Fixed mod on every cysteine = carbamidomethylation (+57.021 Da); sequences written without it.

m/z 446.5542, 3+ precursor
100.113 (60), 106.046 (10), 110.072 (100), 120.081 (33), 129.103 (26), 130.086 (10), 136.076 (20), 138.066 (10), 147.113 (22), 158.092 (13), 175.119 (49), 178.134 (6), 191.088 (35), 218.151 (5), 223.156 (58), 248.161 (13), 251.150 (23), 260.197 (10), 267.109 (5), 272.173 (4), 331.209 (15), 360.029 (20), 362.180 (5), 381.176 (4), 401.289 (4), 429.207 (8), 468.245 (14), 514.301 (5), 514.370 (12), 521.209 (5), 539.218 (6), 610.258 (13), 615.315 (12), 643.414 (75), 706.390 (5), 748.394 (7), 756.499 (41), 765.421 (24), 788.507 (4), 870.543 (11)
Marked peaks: y1 +K 147.113, y2 +T 248.161, y4 +GY 468.245, y5 +F 615.315, b2 +EH 267.109, b6 539.218, b7 +A 610.258, y1-H2O 129.103, y1-NH3 130.086, b6-H2O 521.209, Imm-H 110.072, Imm-F 120.081, Imm-Y 136.076
Putative peptide: EHGSGAALFGYTK
P(correct): 0.99
Next best: none
Chemical formula: C60H88N16O19; Calculated monoisotopic mass: 1336.6412 Da; Mass error: -0.3 ppm; Intensity explained: 35%; Backbone bonds with an ion: 7 of 12; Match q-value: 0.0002; Source protein: Formaldehyde dismutase (fdm1, A0ABY3YVS7); Position in protein: 111-123; Order not fixed by the main ion series: E1-H2, G3-A6, G10-Y11

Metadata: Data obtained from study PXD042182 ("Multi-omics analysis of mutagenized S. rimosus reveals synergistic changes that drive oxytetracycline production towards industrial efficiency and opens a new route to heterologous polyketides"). Sample: Streptomyces rimosus subsp. rimosus. Conditions of this sample: material: cells. Digestion protease: trypsin. Instrument of acquisition: Q Exactive HF. Charge deconvolution was applied to those fragments whose charge was readable.